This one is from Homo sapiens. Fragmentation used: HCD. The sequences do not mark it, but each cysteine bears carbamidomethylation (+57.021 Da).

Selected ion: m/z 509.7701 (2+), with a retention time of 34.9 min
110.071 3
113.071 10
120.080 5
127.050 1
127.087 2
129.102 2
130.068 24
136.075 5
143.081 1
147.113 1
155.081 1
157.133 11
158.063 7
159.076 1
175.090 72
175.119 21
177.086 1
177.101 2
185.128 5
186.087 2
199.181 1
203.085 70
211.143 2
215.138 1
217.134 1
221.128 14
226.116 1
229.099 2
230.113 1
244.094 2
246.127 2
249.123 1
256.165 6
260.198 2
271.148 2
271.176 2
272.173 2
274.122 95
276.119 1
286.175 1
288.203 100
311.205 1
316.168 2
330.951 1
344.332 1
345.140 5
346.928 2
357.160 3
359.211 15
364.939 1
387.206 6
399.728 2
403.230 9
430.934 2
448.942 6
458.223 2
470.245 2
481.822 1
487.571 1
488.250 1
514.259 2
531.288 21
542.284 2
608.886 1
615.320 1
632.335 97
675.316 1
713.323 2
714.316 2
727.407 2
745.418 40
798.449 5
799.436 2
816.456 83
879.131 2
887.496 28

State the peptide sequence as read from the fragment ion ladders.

Precursor at m/z 509.7701 and 2+, hence neutral mass 1017.526 Da.

y series from the C-terminal end, starting value H2O + H+ (19.018):
y1 175.119: +156.101 = R
y2 288.203: +113.084 = L/I
y3 403.230: +115.027 = D
y4 531.288: +128.058 = Q
y5 632.335: +101.047 = T
y6 745.418: +113.083 = L/I
y7 816.456: +71.038 = A
y8 887.496: +71.040 = A
Whole peptide (MH+) minus the last y ion: 131.04 = M

Here is the b series, read from the N-terminus and starting from a proton (1.007):
b2 203.085: +202.078 = possibly A + M, or D + S, or T + T
b3 274.122: +71.037 = A
b4 387.206: +113.084 = L/I
b5 488.250: +101.044 = T

Matched peptide: MAALTQDIR. Calculated mass: 1017.528 Da. These steps cannot tell L from I.

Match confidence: almost certain, 99%
Interpreted peaks: 143.08 = internal-AA, 157.13 = internal-AL-CO, 175.09 = a2, 175.12 = y1, 185.13 = internal-AL, 203.09 = b2, 215.14 = internal-LT, 230.11 = internal-TQ, 244.09 = internal-QD, 246.13 = a3, 256.17 = internal-AAL, 271.18 = y2-NH3, 274.12 = b3, 286.18 = internal-ALT, 288.20 = y2, 345.14 = internal-TQD, 359.21 = a4, 387.21 = b4, 399.73 = y7-H2O^2+, 403.23 = y3, 458.22 = internal-LTQD, 470.25 = b5-H2O, 488.25 = b5, 514.26 = y4-NH3, 531.29 = y4, 632.34 = y5, 713.32 = b7-H2O, 714.32 = b7-NH3, 727.41 = y6-H2O, 745.42 = y6, 798.45 = y7-H2O, 799.44 = y7-NH3, 816.46 = y7, 887.50 = y8